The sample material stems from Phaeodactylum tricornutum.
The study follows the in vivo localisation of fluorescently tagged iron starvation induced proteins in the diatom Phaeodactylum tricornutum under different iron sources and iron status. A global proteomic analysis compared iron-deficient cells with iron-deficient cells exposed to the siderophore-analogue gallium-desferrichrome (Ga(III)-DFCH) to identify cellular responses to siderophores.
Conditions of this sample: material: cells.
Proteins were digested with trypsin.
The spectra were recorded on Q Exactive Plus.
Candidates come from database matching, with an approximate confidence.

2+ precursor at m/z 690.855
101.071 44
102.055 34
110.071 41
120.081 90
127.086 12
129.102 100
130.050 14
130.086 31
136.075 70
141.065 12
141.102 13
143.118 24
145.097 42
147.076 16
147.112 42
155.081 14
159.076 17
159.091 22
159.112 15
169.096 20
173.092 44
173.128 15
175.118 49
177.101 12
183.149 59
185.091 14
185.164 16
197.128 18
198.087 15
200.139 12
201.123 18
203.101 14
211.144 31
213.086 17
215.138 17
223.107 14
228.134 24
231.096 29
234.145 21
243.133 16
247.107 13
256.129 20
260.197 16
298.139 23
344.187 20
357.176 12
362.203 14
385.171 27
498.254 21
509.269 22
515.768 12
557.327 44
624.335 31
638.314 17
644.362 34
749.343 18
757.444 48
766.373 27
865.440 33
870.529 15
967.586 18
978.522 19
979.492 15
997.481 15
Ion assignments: 147.112 [y1 +K]; 234.145 [y2 +S]; 362.203 [y3 +Q]; 509.269 [y4 +F]; 638.314 [y5 +E]; 766.373 [y6 +Q]; 865.440 [y7 +V]; 978.522 [y8 +L]; 173.092 [b2 +TA]; 129.102 [y1-H2O]; 130.086 [y1-NH3]; 749.343 [y6-NH3]; 155.081 [b2-H2O]; 256.129 [b3-H2O]; 385.171 [b4-H2O]; 498.254 [b5-H2O]; 145.097 [a2]; 357.176 [internal VQE]; 101.071 [imm Q]; 102.055 [imm E]; 120.081 [imm F]
Peptide call: TATELVQEFQSK
Match confidence: 0.99
Alternatives: nothing close
Modified residues: none | Theoretical neutral mass: 1379.6933 Da | Matched intensity: 42% | Cleavages seen: 9 of 11 | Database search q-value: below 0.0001 | Protein match: Uncharacterized protein (PHATRDRAFT_19901, B7FXQ3) | Protein positions: 384-395 | Taxon: Phaeodactylum tricornutum | Neutral mass: 1379.695 Da | Residues whose order the peaks leave open: T1-A2, T3-E4